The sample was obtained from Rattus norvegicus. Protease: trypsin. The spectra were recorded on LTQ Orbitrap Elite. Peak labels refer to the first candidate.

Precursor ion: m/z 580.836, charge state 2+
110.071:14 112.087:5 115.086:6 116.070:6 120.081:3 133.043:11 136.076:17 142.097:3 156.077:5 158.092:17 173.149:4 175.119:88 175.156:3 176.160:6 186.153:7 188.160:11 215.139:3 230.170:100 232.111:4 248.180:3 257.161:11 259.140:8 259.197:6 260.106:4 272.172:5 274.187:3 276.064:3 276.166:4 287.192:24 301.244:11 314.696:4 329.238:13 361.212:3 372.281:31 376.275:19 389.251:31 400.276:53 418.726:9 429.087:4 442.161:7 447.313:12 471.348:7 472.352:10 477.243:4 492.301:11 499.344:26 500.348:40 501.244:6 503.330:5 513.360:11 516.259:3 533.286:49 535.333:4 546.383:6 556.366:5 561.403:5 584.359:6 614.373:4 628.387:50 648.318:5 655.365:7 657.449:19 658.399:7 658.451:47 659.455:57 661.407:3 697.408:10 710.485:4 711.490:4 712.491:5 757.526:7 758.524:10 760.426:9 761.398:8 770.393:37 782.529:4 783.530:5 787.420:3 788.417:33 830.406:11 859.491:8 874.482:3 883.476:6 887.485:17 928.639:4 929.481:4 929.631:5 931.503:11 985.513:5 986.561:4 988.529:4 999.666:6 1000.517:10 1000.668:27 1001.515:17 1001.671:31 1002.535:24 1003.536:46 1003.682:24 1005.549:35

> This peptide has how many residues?
8 residues.

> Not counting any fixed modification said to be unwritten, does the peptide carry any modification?
Reportable modification: yes; a TMT 6/10/11-plex tag on the N-terminus and carbamidomethylation on C5.

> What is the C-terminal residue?
R, arginine.

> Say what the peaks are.
175.119: y1 | 274.187: y2 | 533.286: y4 | 648.318: y5 | 761.398: y6 | 874.482: y7 | 287.192: b1 | 400.276: b2 | 513.360: b3 | 628.387: b4 | 788.417: b5 | 887.485: b6 | 986.561: b7 | 158.092: y1-NH3 | 257.161: y2-NH3 | 516.259: y4-NH3 | 259.197: a1 | 372.281: a2 | 760.426: a5 | 859.491: a6 | 112.087: immonium R-NH3 | 133.043: immonium C(cam) | 230.170: tag ion

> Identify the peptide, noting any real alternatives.
  (tmt)-GIIDC(cam)VVR, near certain, 99%

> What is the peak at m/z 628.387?
For m/z 628.387, the assignment is b4: the first 4 residues (GIID), charge 1+.

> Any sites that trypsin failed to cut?
There are none.

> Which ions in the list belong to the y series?
y1, y2, y4, y5, y6 and y7.